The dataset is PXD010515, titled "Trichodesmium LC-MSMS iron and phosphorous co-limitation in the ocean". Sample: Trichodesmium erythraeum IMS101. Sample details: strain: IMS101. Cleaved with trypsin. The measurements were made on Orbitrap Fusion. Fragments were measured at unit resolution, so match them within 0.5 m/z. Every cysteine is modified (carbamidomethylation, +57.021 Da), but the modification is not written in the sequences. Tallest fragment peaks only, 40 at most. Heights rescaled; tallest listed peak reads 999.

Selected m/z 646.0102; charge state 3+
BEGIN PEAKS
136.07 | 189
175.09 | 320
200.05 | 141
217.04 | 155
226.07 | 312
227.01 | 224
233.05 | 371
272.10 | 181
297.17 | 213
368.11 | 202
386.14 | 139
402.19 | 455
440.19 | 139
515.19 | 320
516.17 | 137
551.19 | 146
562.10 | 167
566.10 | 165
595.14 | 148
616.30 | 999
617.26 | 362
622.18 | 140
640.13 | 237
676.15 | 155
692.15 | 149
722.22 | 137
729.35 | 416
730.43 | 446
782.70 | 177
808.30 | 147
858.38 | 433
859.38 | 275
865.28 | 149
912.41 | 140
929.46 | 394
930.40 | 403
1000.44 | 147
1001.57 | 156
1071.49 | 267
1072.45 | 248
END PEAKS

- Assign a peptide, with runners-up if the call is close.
  FLSEYPQAAAELTLLNR
Estimated probability: 0.99

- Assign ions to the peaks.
  * 136.07 = imm. Y
* 175.09 = y1
* 233.05 = a2
* 272.10 = y2-17
* 402.19 = y3
* 515.19 = y4
* 516.17 = y4 iso1
* 595.14 = b11-18(2+)
* 616.30 = y5
* 617.26 = y5 iso1
* 622.18 = b5-18
* 729.35 = y6
* 730.43 = y13(2+)
* 858.38 = y7
* 859.38 = y7 iso1
* 865.28 = b7
* 912.41 = y8-17
* 929.46 = y8
* 1000.44 = y9
* 1071.49 = y10

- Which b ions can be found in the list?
  b7.